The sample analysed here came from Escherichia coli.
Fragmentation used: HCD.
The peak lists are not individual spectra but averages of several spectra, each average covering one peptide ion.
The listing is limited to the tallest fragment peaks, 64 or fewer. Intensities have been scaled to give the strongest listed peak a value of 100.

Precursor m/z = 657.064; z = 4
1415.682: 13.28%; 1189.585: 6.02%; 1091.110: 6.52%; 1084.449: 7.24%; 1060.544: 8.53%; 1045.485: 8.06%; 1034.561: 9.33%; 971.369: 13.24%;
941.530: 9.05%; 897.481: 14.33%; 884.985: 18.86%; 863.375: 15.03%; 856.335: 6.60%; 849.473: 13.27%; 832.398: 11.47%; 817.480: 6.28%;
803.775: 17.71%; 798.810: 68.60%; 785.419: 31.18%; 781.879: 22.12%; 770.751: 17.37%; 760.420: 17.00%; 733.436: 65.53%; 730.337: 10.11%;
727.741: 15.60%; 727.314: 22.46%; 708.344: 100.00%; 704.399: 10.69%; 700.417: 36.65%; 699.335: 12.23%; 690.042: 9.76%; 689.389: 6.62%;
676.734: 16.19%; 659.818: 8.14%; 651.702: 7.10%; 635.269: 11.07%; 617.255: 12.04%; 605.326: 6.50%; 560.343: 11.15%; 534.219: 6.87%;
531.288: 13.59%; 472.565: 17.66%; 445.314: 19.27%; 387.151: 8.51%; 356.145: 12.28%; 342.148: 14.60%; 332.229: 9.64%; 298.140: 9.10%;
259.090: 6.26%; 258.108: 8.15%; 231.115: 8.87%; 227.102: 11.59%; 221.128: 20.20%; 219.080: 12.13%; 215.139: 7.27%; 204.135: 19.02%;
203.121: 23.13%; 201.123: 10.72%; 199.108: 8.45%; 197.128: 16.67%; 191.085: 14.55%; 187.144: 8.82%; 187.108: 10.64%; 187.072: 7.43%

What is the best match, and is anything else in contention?
AGEEFTIDVTFPEEYHAEN(+0.98)LKGK
Probability correct: 0.99

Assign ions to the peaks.
708.344: y(12)++; 727.314: PEEYHA internal; 781.879: y(13)++; 445.314: y(4); 204.135: y(2); 472.565: y(12)+++; 760.420: y(7); 863.375: b(8); 897.481: y(8); 1415.682: y(12); 356.145: PEE internal; 699.335: y(12)-H2O++; 617.255: b(6)-H2O; 832.398: y(14)++; 560.343: y(5); 635.269: b(6); 187.108: y(2)-NH3; 730.337: b(7)-H2O; 332.229: y(3); 1060.544: y(9); 387.151: b(4); 258.108: b(3); 659.818: y(11)++; 1045.485: b(10)-H2O; 534.219: b(5); 689.389: y(6); 1189.585: y(10)

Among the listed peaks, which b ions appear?
b3, b4, b5, b6 and b8.

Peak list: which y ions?
y2, y3, y4, y5, y6, y7, y8, y9, y10, y11, y12, y13 and y14.